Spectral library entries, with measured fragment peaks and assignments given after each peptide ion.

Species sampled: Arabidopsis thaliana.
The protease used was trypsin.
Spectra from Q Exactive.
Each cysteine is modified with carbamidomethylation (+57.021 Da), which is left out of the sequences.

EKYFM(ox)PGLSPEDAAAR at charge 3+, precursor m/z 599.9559
(317.183 4)
(365.182 39) (y(7)++)
(388.224 21) (y(4))
(408.697 8) (y(8)++)
(435.206 4)
(458.179 5) (internal YFM(ox))
(503.255 30) (y(5))
(522.276 2)
(533.266 4) (y(11)-H2O++)
(543.338 5)
(550.272 8) (b(4)-H2O)
(568.280 3) (b(4))
(574.782 3) (b(10)-H2O++)
(602.323 2)
(605.308 2)
(614.287 7) (y(6)-H2O)
(632.305 36) (y(6))
(636.304 2)
(645.393 2)
(651.316 14) (b(5)-CH4SO)
(660.372 3)
(670.347 2)
(677.356 3)
(685.335 5)
(697.305 11) (b(5)-H2O)
(711.341 5) (y(7)-H2O)
(715.306 7) (b(5))
(719.368 3)
(723.021 5)
(729.355 100) (y(7))
(757.418 6)
(776.372 2)
(787.384 3)
(799.406 12)
(805.394 4) (b(7)-CH4SO)
(816.388 51) (y(8))
(820.451 7)
(851.379 7) (b(7)-H2O)
(869.387 7) (b(7))
(900.468 4)
(918.476 6) (b(8)-CH4SO)
(929.473 11) (y(9))
(948.547 7)
(953.451 5)
(964.461 5) (b(8)-H2O)
(986.501 13) (y(10))
(1005.511 8) (b(9)-CH4SO)
(1051.498 6) (b(9)-H2O)
(1069.511 6) (b(9))
(1083.549 9) (y(11))
Match confidence: 99%